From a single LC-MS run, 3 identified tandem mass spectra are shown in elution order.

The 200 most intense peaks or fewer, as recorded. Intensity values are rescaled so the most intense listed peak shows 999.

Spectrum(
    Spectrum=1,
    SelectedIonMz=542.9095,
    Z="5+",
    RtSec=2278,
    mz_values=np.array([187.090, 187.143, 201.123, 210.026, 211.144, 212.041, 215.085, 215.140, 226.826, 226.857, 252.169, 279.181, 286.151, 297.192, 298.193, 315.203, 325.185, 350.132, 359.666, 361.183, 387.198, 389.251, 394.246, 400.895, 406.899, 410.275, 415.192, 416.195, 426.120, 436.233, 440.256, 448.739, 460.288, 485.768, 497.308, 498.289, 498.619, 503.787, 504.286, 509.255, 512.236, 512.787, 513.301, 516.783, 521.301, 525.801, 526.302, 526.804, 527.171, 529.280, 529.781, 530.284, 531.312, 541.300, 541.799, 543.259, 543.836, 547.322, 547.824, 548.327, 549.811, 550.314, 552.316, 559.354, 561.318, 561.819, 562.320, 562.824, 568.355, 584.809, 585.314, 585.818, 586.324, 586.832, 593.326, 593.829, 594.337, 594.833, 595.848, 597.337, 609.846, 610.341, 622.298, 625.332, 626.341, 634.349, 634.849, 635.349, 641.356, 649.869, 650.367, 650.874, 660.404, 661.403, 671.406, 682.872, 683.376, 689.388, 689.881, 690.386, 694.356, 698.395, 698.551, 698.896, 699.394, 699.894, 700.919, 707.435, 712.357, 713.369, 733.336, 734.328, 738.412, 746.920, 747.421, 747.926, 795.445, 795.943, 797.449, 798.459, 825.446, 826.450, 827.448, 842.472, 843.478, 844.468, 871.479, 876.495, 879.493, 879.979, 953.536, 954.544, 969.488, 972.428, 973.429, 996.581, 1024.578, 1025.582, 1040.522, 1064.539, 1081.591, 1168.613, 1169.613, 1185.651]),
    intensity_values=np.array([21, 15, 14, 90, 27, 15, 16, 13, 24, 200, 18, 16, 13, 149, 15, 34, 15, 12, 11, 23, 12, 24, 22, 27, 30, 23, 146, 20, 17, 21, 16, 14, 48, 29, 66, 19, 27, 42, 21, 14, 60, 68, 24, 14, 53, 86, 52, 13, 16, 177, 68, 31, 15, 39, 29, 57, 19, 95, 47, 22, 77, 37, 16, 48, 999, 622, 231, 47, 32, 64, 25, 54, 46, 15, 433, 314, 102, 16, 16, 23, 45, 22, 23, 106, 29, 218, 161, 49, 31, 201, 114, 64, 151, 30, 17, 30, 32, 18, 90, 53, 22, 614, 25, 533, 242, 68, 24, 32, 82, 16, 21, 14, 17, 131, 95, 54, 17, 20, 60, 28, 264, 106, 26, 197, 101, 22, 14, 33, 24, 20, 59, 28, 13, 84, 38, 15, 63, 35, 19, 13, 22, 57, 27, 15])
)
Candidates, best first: {"REEPLSLKPAPPPISGPGYRPRPAK": "secure, 99%"}
Modified residues: none | Molecular formula: C123H200N36O33 | Bonds covered: 16 of 24
Identified fragments: 561.318 = b_10²⁺; 561.819 = b_10²⁺ M+1; 698.395 = y_13²⁺; 698.896 = y_13²⁺ M+1; 593.326 = y_11²⁺; 593.829 = y_11²⁺ M+1; 825.446 = b_7; 699.394 = y_13²⁺ M+2; 562.320 = b_10²⁺ M+2; 649.869 = y_12²⁺; 297.192 = y_3-H2O; 415.192 = b_3; 746.920 = y_14²⁺; 650.367 = y_12²⁺ M+1; 625.332 = b_5; 826.450 = b_7 M+1; 747.421 = y_14²⁺ M+1; 689.881 = y_13-NH3²⁺; 525.801 = b_9²⁺; 712.357 = b_6; 549.811 = y_10²⁺; 699.894 = y_13²⁺ M+3; 512.787 = y_9-NH3²⁺; 584.809 = y_11-NH3²⁺; 650.874 = y_12²⁺ M+2; 1024.578 = y_9-NH3; 797.449 = a_7; 953.536 = b_8; 1168.613 = y_11-NH3; 747.926 = y_14²⁺ M+2; 521.301 = y_9²⁺; 690.386 = y_13-NH3²⁺ M+1; 526.302 = b_9²⁺ M+1; 562.824 = b_10²⁺ M+3; 609.846 = b_11²⁺; 541.300 = y_10-NH3²⁺; 550.314 = y_10²⁺ M+1; 1025.582 = y_9-NH3 M+1; 315.203 = y_3; 568.355 = y_5; 707.435 = y_6-NH3; 641.356 = y_12-NH3²⁺; 406.899 = b_11³⁺; 626.341 = b_5 M+1; 541.799 = y_10-NH3²⁺ M+1; 954.544 = b_8 M+1; 798.459 = a_7 M+1; 1169.613 = y_11-NH3 M+1; 498.619 = y_14³⁺ M+1; 211.144 = internal PL; 827.448 = b_7 M+2; 585.314 = y_11-NH3²⁺ M+1; 879.493 = y_17²⁺; 410.275 = internal LKPA; 597.337 = a_5; 1081.591 = y_10-NH3; 694.356 = b_6-H2O; 394.246 = internal KPAP; 795.943 = y_15²⁺ M+1; 416.195 = b_3 M+1; 498.289 = y_14³⁺; 689.388 = y_13-H2O²⁺; 795.445 = y_15²⁺; 738.412 = y_14-NH3²⁺; 552.316 = b_10-H2O²⁺; 1185.651 = y_11; 298.193 = y_3-H2O M+1; 201.123 = y_2-NH3; 526.804 = b_9²⁺ M+2; 286.151 = b_2; 387.198 = a_3

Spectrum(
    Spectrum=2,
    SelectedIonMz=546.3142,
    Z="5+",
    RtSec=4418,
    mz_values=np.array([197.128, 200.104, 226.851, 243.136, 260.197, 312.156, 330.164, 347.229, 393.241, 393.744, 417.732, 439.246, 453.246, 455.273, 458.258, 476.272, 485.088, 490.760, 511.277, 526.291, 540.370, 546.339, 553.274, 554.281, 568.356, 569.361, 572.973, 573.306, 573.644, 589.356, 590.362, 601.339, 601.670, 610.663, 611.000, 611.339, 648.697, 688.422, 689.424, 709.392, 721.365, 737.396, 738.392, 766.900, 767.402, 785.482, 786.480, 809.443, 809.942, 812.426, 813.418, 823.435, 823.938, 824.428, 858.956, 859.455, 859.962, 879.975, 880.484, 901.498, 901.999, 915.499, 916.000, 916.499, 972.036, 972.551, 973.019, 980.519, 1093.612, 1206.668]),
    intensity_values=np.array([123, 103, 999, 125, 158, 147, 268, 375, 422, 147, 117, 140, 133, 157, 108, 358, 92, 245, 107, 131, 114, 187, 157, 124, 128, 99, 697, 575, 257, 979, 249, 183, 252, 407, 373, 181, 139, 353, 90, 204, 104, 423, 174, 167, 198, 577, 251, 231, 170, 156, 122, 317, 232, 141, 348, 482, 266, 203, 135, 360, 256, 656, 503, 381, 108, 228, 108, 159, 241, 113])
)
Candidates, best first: {"ALSEKAHPALEDLRQGLLPVLESLK": "secure, 99%"}
Modified residues: none | Molecular formula: C122H207N33O37 | Bonds covered: 12 of 24
Identified fragments: 589.356 = y_5; 572.973 = b_16³⁺; 915.499 = b_17²⁺; 785.482 = y_7; 573.306 = b_16³⁺ M+1; 916.000 = b_17²⁺ M+1; 859.455 = b_16²⁺ M+1; 737.396 = b_7; 393.241 = y_7²⁺; 610.663 = b_17³⁺; 916.499 = b_17²⁺ M+2; 347.229 = y_3; 611.000 = b_17³⁺ M+1; 476.272 = y_4; 688.422 = y_6; 858.956 = b_16²⁺; 330.164 = internal LSE; 859.962 = b_16²⁺ M+2; 573.644 = b_16³⁺ M+2; 786.480 = y_7 M+1; 590.362 = y_5 M+1; 611.339 = b_17³⁺ M+2; 260.197 = y_2; 455.273 = internal LRQG; 393.744 = y_7²⁺ M+1; 312.156 = internal LSE-H2O; 453.246 = b_9²⁺; 526.291 = internal PVLES; 243.136 = internal LE; 197.128 = internal PV; 417.732 = b_8²⁺; 972.036 = b_18²⁺; 458.258 = y_4-H2O; 511.277 = b_14³⁺; 689.424 = y_6 M+1

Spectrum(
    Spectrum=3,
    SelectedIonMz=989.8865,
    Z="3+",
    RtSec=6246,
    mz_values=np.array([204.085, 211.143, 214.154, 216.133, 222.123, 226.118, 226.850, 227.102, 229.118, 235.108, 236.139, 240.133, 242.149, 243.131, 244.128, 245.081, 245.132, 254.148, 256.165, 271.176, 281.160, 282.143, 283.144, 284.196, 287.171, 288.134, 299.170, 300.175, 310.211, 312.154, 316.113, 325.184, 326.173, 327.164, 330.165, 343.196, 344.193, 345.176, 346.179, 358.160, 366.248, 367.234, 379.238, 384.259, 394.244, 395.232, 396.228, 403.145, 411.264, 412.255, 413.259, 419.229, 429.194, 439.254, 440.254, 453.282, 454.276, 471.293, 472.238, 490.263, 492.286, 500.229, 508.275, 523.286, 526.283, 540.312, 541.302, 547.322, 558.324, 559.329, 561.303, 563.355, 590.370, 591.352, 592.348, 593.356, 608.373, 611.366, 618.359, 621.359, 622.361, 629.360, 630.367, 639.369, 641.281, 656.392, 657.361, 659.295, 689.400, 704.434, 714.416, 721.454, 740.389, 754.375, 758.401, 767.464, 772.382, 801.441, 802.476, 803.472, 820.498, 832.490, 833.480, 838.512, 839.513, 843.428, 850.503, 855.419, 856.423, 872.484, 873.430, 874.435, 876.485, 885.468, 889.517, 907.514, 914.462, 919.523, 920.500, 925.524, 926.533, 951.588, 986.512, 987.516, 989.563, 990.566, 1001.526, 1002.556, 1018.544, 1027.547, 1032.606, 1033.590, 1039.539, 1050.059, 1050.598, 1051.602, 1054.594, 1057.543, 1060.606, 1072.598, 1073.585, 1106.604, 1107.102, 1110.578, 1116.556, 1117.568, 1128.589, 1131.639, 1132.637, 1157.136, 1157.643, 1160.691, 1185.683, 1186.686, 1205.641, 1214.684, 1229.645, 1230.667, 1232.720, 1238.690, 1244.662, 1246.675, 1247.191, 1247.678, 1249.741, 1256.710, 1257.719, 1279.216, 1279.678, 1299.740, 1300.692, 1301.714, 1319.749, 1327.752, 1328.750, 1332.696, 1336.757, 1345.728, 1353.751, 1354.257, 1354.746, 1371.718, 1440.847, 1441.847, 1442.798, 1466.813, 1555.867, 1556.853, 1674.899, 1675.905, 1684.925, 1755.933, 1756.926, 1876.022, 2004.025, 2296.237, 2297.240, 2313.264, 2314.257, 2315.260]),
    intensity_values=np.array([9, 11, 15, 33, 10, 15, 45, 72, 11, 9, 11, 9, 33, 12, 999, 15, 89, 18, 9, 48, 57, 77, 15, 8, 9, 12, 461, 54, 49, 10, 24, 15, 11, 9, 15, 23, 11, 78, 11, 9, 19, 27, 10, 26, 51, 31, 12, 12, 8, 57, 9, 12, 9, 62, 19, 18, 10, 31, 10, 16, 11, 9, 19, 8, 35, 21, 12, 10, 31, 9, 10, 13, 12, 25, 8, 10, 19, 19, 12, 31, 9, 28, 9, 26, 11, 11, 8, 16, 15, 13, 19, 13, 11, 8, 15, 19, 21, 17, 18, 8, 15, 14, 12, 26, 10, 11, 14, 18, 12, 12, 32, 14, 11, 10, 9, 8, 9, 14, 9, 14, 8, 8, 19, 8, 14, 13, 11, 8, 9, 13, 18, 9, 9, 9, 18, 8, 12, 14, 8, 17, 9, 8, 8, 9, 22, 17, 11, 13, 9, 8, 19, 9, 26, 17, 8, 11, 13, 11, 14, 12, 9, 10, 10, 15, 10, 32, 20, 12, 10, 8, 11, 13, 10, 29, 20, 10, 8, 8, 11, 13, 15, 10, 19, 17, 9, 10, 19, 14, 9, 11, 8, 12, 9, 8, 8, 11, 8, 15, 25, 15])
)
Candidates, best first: {"QGLLPVLESLKASFLAAIDEASKQLTPQ": "secure, 99%"}
Modified residues: none | Molecular formula: C134H223N33O42 | Bonds covered: 18 of 27
Identified fragments: 244.128 = y_2; 299.170 = b_3; 245.132 = y_2 M+1; 345.176 = y_3; 282.143 = b_3-NH3; 227.102 = y_2-NH3; 439.254 = internal PVLE; 281.160 = b_3-H2O; 412.255 = b_4; 300.175 = b_3 M+1; 394.244 = b_4-H2O; 310.211 = internal LPV; 271.176 = a_3; 526.283 = internal PVLES; 242.149 = internal QL; 216.133 = internal SK; 471.293 = internal KQLT; 395.232 = b_4-NH3; 639.369 = internal PVLESL; 384.259 = a_4; 591.352 = b_6-NH3; 316.113 = internal DEA; 343.196 = internal QLT; 1116.556 = y_10; 440.254 = internal PVLE M+1; 608.373 = b_6; 714.416 = y_6; 1032.606 = b_10-H2O; 1050.598 = b_10; 1117.568 = y_10 M+1; 801.441 = y_7; 330.165 = internal LES; 283.144 = b_3-NH3 M+1; 325.184 = internal QLT-H2O; 226.118 = y_2-H2O; 214.154 = internal QL-CO; 919.523 = b_9-H2O; 1232.720 = b_12-NH3; 832.490 = b_8-H2O; 850.503 = b_8; 1354.257 = b_26-H2O²⁺ M+1; 704.434 = b_7-NH3; 1229.645 = y_11; 721.454 = b_7; 872.484 = y_8; 419.229 = internal ASFL; 403.145 = internal DEAS; 590.370 = b_6-H2O; 833.480 = b_8-NH3; 346.179 = y_3 M+1; 1300.692 = y_12; 1001.526 = y_9; 344.193 = internal SKQ; 1353.751 = b_26-H2O²⁺; 492.286 = b_5-NH3; 229.118 = internal ID; 211.143 = internal LP; 1246.675 = b_24-H2O²⁺; 1466.813 = b_14-NH3; 1319.749 = b_13-NH3; 312.154 = internal LES-H2O; 1249.741 = b_12; 1371.718 = y_13; 256.165 = internal LAA; 413.259 = b_4 M+1; 287.171 = internal KAS; 429.194 = internal AIDE; 235.108 = internal SF; 1033.590 = b_10-NH3; 1160.691 = b_11-H2O; 327.164 = y_3-H2O; 920.500 = b_9-NH3; 358.160 = internal IDE; 1336.757 = b_13; 1051.602 = b_10 M+1; 284.196 = internal GLL

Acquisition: The sample material stems from Equus caballus. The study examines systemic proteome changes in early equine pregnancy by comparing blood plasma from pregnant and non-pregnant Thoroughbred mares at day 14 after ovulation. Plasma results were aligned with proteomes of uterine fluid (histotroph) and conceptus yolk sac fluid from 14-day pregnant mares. Sample conditions: health: non-pregnant; time: day 14 post-ovulation. Digestion: trypsin. Ions fragmented via HCD.